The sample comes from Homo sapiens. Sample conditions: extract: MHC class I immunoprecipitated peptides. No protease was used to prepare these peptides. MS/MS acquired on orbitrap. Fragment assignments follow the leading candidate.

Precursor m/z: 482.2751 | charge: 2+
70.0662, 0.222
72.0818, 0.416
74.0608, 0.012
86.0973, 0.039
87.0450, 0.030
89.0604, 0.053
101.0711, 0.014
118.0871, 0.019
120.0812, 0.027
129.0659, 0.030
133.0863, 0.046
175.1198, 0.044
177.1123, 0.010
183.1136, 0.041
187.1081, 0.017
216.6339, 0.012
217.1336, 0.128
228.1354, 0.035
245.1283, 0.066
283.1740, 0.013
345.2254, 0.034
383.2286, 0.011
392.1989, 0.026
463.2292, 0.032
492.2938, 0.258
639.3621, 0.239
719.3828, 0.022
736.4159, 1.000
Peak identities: {"70.0662": "immonium P", "72.0818": "immonium V", "101.0711": "a2", "120.0812": "immonium F", "129.0659": "b2", "175.1198": "y1", "217.1336": "int. PF-CO", "228.1354": "b3", "245.1283": "int. PF", "345.2254": "y3", "392.1989": "int. PFF", "492.2938": "y4", "639.3621": "y5", "719.3828": "y6-NH3", "736.4159": "y6"}
Candidates, best first:
#1 GAVPFFAVR 0.99
Molecular formula: C47H70N12O10 | Intensity explained: 88% | Protein: BMP-2-inducible protein kinase (BMP2K, Q9NSY1) | Position in protein: 859-867 | Residues the ladder does not order: G1-A2, A7-V8